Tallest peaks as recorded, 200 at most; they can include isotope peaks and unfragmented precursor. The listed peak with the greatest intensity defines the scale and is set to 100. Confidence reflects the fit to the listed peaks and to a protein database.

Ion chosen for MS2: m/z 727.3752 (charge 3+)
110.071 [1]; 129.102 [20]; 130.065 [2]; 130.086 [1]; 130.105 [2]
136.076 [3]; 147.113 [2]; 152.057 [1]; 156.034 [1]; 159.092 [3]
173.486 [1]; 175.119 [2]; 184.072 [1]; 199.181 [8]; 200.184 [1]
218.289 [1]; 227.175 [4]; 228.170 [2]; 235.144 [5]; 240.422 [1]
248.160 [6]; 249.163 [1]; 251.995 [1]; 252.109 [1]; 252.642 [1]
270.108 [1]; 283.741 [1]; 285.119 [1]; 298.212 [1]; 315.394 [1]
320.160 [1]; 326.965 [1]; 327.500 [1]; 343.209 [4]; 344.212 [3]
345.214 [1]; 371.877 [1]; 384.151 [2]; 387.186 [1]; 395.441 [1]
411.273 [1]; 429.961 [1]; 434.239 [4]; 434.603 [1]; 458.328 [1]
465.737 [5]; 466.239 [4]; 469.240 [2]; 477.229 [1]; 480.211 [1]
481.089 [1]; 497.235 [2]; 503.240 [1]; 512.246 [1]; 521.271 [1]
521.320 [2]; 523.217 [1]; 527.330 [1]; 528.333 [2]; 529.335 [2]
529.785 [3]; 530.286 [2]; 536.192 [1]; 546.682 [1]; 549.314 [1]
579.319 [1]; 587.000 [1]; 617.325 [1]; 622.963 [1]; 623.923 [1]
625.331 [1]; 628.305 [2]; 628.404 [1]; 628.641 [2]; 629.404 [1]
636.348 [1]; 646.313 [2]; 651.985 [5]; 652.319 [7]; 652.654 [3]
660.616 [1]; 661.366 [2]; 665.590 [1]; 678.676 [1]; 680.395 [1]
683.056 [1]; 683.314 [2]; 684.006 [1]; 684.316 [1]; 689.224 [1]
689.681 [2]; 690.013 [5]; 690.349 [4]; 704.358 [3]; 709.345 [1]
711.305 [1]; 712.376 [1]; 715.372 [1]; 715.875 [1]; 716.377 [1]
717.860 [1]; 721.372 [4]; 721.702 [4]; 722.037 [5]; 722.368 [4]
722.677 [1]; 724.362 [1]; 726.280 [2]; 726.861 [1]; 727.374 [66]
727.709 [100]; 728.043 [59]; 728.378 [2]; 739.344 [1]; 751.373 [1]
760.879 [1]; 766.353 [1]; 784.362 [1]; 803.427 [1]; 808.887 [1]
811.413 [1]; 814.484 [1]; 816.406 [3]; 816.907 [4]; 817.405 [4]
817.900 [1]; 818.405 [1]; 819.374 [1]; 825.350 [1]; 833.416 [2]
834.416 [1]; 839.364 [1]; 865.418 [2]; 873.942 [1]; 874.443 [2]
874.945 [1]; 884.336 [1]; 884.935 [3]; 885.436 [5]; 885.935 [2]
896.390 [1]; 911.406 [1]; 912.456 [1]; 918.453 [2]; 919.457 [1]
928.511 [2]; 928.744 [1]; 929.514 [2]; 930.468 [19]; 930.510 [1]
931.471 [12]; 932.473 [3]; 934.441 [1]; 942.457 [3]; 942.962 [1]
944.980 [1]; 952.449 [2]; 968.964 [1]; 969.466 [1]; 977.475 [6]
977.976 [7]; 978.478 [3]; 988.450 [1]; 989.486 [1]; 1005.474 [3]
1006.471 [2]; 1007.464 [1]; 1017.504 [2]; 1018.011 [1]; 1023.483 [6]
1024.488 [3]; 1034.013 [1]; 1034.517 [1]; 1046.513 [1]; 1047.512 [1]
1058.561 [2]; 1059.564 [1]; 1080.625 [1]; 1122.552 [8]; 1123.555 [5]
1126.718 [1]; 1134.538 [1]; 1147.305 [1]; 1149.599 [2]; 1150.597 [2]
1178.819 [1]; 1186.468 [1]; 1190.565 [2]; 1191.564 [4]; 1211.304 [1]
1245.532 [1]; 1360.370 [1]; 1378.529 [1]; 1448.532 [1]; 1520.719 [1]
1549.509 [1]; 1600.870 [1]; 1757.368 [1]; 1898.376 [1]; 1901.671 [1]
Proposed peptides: {"ILANHSDNSAVKPGDNIWTK": "99%"}
Modifications: none
Monoisotopic mass: 2179.1022 Da
Precursor error: +0.7 ppm
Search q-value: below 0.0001
Protein's organism: Chlamydomonas reinhardtii
Fragment matches: H immonium = 110.071, y(1)-H2O = 129.102, y(1)-NH3 = 130.086, y(1)-H2O isotope = 130.105, y(1) = 147.113, W immonium = 159.092, a(2) = 199.181, a(2) isotope = 200.184, b(2) = 227.175, internal VK = 228.170, y(2) = 248.160, y(2) isotope = 249.163, internal NH = 252.109, internal PGD = 270.108, b(3) = 298.212, internal PGDN = 384.151, y(3) = 434.239, y(8)^2+ = 465.737, y(8)^2+ isotope = 466.239, internal PGDNI = 497.235, b(10)-H2O^2+ = 503.240, b(10)^2+ = 512.246, y(9)-NH3^2+ = 521.271, a(5) = 521.320, y(9)^2+ = 529.785, y(9)^2+ isotope = 530.286, b(5) = 549.314, y(10)^2+ = 579.319, y(17)^3+ = 628.305, y(17)^3+ isotope = 628.641, b(6) = 636.348, y(18)^3+ = 651.985, y(18)^3+ isotope = 652.319, y(18)^3+ 2nd isotope = 652.654, y(5) = 661.366, internal PGDNIW = 683.314, internal PGDNIW isotope = 684.316, y(19)^3+ = 689.681, y(19)^3+ isotope = 690.013, y(19)^3+ 2nd isotope = 690.349, y(13)^2+ = 715.372, y(13)^2+ isotope = 715.875, y(13)^2+ 2nd isotope = 716.377, prec-H2O^3+ = 721.372, prec-H2O^3+ isotope = 721.702, prec-H2O^3+ 2nd isotope = 722.037, prec-H2O^3+ 3rd isotope = 722.368, prec^3+ = 727.374, prec^3+ isotope = 727.709, prec^3+ 2nd isotope = 728.043, prec^3+ 3rd isotope = 728.378, b(7) = 751.373, b(16)-NH3^2+ = 808.887, y(15)^2+ = 816.406, y(15)^2+ isotope = 816.907, y(15)^2+ 2nd isotope = 817.405, y(15)^2+ 3rd isotope = 817.900, y(7) = 833.416, y(7) isotope = 834.416, b(8) = 865.418, b(17)^2+ = 873.942, b(17)^2+ isotope = 874.443, b(17)^2+ 2nd isotope = 874.945, y(16)^2+ = 884.935, y(16)^2+ isotope = 885.436, y(16)^2+ 2nd isotope = 885.935, y(8)-H2O = 912.456, y(8) = 930.468, y(8) isotope = 931.471, y(8) 2nd isotope = 932.473, b(9)-H2O = 934.441, b(9) = 952.449, y(18)-NH3^2+ = 968.964, y(18)-NH3^2+ isotope = 969.466, y(18)^2+ = 977.475, y(18)^2+ isotope = 977.976, y(18)^2+ 2nd isotope = 978.478, b(10)-H2O = 1005.474, b(10)-H2O isotope = 1006.471, b(19)^2+ = 1017.504, b(19)^2+ isotope = 1018.011, b(10) = 1023.483, b(10) isotope = 1024.488, y(19)^2+ = 1034.013, y(19)^2+ isotope = 1034.517, y(9) = 1058.561, y(9) isotope = 1059.564, b(11) = 1122.552, b(11) isotope = 1123.555

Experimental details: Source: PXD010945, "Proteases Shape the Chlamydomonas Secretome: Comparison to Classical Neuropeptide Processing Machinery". The sample analysed here came from Chlamydomonas reinhardtii. The sample: material: soluble secretome of mating gametes; extract: SDS-PAGE gel slice, tryptic digest. Protease: trypsin. The measurements were made on Orbitrap Fusion.